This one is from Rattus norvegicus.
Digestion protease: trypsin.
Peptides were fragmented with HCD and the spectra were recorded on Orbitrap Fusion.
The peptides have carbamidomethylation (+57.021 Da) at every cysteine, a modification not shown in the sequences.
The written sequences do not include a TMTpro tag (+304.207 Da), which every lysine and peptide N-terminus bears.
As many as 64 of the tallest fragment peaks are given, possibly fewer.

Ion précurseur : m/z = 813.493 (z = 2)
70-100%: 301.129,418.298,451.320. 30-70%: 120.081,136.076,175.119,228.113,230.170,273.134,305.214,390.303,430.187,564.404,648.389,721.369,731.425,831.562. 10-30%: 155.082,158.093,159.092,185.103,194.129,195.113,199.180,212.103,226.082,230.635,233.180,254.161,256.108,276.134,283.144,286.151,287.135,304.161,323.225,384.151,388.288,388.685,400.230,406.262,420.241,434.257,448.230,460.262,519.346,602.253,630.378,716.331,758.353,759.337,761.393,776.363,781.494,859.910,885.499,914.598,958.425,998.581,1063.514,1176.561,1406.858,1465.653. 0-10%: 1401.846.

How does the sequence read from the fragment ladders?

The precursor at m/z 813.493 with charge 2+ has a neutral mass of 1624.971 Da.

y ladder from the C-terminus, baseline water + proton = 19.018:
y1 451.320: +432.302 = K(+304.21)
y2 564.404: +113.084 = L/I
y? 831.562: +267.158 = a gap, not read here
How far from the last y ion to MH+? 794.42 = a gap, not read here

Here is the b series, read from the N-terminus and starting from a proton (1.007):
b1 418.298: +417.291 = L/I with the terminal +304.21
b2 519.346: +101.048 = T
b3 648.389: +129.043 = E

Joining the ladders at b 648.389 and y 831.562: 147.04 = M(+15.99)

Reading, N- to C-terminus: LTEM[Oxidation][267.158 Da]LK (unresolved stretches are given as masses). Mass does not tell L from I, so L stands for either.

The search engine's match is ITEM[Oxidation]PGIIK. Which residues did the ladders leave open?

PGI weighs 267.158, for the gap of 267.158.
Its calculated mass is 1624.972 Da, and the precursor gives 1624.971.

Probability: 99%
Labelled peaks: 305.214 -> intact tag; 390.303 -> a1; 418.298 -> b1; 451.320 -> y1; 519.346 -> b2; 564.404 -> y2; 630.378 -> b3-H2O; 648.389 -> b3; 731.425 -> b4-CH4SO; 781.494 -> parent-CH4SO(2+); 831.562 -> y5; 885.499 -> b6-CH4SO; 914.598 -> y6-CH4SO; 998.581 -> b7-CH4SO